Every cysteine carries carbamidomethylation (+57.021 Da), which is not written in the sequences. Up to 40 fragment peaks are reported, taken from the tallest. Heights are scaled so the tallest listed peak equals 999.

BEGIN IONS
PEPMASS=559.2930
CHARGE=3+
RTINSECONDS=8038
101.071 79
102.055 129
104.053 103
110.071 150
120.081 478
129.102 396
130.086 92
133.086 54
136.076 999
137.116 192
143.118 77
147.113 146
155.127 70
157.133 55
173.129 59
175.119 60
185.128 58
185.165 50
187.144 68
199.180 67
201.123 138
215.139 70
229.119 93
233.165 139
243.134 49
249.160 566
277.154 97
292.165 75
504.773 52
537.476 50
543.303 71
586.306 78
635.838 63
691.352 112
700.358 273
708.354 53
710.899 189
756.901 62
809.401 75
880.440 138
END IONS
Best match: YIEVYKATGEDFLK
Match confidence: likely
Other contenders: YIEVYKATGEEFVK (unlikely)
The fragments do not clearly separate these candidates.
Precursor neutral mass: 1674.857 Da
Annotation under the best match: 102.06 is Imm-E | 120.08 is Imm-F | 129.10 is y1-H2O | 130.09 is y1-NH3 | 136.08 is Imm-Y | 147.11 is y1 | 201.12 is internal EV-CO | 215.14 is internal IE-CO | 229.12 is internal EV | 243.13 is internal IE | 249.16 is a2 | 277.15 is b2 | 292.17 is internal YK | 504.77 is y9²⁺ | 586.31 is y10²⁺ | 635.84 is y11²⁺ | 691.35 is y12-H2O²⁺ | 700.36 is y12²⁺ | 708.35 is y6 | 756.90 is y13²⁺ | 809.40 is y7 | 880.44 is y8

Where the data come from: Source organism: Homo sapiens. The sample: material: prostate tissue (FFPE radical prostatectomy); extract: whole cell protein extract, SAX fractionated; method: Super-SILAC spike-in reference, Q Exactive. Digestion of the proteins employed trypsin. Fragmented by HCD.